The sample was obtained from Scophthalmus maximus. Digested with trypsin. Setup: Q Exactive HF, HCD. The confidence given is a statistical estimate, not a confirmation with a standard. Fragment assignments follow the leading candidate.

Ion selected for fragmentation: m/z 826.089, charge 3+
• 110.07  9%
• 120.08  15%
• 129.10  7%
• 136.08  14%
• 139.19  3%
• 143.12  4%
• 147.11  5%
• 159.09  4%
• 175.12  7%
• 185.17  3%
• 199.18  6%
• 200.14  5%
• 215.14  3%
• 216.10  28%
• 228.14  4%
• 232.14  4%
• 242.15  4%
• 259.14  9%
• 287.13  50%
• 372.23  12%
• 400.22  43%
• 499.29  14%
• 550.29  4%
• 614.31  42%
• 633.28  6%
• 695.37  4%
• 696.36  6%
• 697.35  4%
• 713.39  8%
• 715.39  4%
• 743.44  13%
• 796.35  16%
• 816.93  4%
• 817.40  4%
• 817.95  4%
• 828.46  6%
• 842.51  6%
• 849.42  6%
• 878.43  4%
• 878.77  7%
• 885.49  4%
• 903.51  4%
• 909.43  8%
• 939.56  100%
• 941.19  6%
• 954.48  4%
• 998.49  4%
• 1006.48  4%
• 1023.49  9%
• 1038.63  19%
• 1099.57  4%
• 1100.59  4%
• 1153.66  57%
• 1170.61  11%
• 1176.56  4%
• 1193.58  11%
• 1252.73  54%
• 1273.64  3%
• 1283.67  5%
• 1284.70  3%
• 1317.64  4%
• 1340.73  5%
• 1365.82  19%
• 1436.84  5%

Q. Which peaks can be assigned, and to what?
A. 147.11 (y1 +K), 633.28 (y5), 796.35 (y6 +Y), 909.43 (y7 +I), 1023.49 (y8 +N), 1193.58 (y10 +GL), 715.39 (b6), 828.46 (b7 +L), 885.49 (b8 +G), 1099.57 (b10 +VD), 550.29 (b10++), 1170.61 (b11 +A), 1340.73 (b13 +LG), 129.10 (y1-H2O), 1176.56 (y10-NH3), 136.08 (immonium Y), 159.09 (immonium W)

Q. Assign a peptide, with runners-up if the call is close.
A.
1) KGTELWLGVDALGLNIYEQNDK (0.90)

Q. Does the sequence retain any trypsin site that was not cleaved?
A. The number of missed sites is 1: after K1.